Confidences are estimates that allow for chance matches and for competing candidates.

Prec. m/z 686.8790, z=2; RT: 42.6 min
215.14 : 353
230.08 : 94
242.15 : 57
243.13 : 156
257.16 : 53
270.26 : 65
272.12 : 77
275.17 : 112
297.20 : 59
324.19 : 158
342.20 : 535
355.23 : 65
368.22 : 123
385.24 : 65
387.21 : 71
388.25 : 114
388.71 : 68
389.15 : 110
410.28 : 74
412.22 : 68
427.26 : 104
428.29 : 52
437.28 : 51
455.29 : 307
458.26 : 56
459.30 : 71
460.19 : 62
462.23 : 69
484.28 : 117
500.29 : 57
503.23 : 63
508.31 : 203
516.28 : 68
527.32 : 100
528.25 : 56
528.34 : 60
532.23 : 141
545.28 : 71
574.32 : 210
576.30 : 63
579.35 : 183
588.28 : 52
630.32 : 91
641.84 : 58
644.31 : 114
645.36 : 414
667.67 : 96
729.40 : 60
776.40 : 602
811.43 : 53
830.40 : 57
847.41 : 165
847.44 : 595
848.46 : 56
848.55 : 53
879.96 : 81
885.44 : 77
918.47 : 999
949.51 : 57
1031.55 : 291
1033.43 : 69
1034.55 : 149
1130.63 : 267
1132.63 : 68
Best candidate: EIVLAAMADAIQK 99%
Modifications: none | Theoretical neutral mass: 1371.7432 Da | Matched intensity: 67% | Cleavages seen: 10 of 12 | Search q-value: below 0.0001 | Source protein: Transcription termination/antitermination protein NusA (nusA, Q57AA2) | Measured neutral mass: 1371.743 Da | Residues whose order the peaks leave open: E1-I2, Q12-K13
Peaks accounted for: 275.17: y2+; 388.25: y3+; 459.30: y4+; 574.32: y5+; 645.36: y6+; 776.40: y7+; 388.71: y7++; 847.44: y8+; 918.47: y9+; 1031.55: y10+; 516.28: y10++; 1130.63: y11+; 243.13: b2+; 342.20: b3+; 455.29: b4+; 257.16: y2-H2O+; 830.40: y8-NH3+; 324.19: b3-H2O+; 437.28: b4-H2O+; 508.31: b5-H2O+; 579.35: b6-H2O+; 215.14: a2+; 355.23: int. VLAA; 387.21: int. LAAM; 389.15: int. AMAD

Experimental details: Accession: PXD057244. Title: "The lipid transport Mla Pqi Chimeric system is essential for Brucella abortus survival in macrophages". In terms of species, the sample is from Brucella abortus. The sample: material: cell lysate; extract: Strep-tag affinity pull-down of MpcA (MagStrep XT beads). Digestion: trypsin. The instrument was timsTOF Pro.